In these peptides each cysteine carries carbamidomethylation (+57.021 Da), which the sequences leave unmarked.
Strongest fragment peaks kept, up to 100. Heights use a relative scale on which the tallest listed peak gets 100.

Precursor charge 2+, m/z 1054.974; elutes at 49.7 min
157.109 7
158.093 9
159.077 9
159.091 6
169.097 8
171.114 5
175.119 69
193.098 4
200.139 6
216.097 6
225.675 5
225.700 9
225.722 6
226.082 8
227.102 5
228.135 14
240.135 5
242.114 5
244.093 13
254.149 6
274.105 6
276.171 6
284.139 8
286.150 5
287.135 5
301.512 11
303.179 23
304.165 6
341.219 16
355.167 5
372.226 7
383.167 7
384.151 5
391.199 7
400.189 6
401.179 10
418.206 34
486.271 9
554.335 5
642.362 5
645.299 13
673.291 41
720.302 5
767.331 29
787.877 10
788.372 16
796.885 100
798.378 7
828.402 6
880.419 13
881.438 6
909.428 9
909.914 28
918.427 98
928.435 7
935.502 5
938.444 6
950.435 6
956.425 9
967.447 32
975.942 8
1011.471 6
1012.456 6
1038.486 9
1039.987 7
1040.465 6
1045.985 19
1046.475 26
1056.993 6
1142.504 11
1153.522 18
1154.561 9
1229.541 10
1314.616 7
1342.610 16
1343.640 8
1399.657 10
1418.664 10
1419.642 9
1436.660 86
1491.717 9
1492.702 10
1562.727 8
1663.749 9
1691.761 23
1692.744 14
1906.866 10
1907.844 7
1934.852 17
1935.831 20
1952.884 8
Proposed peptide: SADQDRPWWSIGYENER, firm
Elemental formula: C92H129N27O31 | Calculated mass: 2107.9348 Da | Intensity explained: 72% | Bond coverage: 14 of 16 | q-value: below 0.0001 | Precursor neutral mass: 2107.933 Da | Order taken from the database: Q4-D5, P7-W8
What each peak is: y12++ at 796.885; y14++ at 918.427; y11 at 1436.660; y1 at 175.119; b6 at 673.291; y3 at 418.206; y8 at 967.447; y6 at 767.331; y14-NH3++ at 909.914; prec-NH3++ at 1046.475; b14 at 1691.761; prec-H2O++ at 1045.985; y9 at 1153.522; b16 at 1934.852; y12-NH3++ at 788.372; b11 at 1342.610; int. DQ at 244.093; a6 at 645.299; y7 at 880.419; b9 at 1142.504; b12 at 1399.657; y12-H2O++ at 787.877; y3-NH3 at 401.179; y11-H2O at 1418.664; b10 at 1229.541; y1-NH3 at 158.093; b8 at 956.425; y11-NH3 at 1419.642; a14 at 1663.749; b2 at 159.077; y14-H2O++ at 909.428; b13 at 1562.727; int. PW at 284.139; y15++ at 975.942; y1-H2O at 157.109; a8 at 928.435; y8-NH3 at 950.435; b3 at 274.105; y16++ at 1011.471; y2 at 304.165; int. DQ-CO at 216.097; y3-H2O at 400.189; immonium W at 159.091; y2-H2O at 286.150; int. IG at 171.114; b4-H2O at 384.151; y2-NH3 at 287.135

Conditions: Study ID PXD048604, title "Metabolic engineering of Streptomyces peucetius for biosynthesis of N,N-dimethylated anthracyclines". Sample from Streptomyces peucetius subsp. caesius. Proteins were subjected to digestion with trypsin. These are HCD spectra acquired on Q Exactive HF.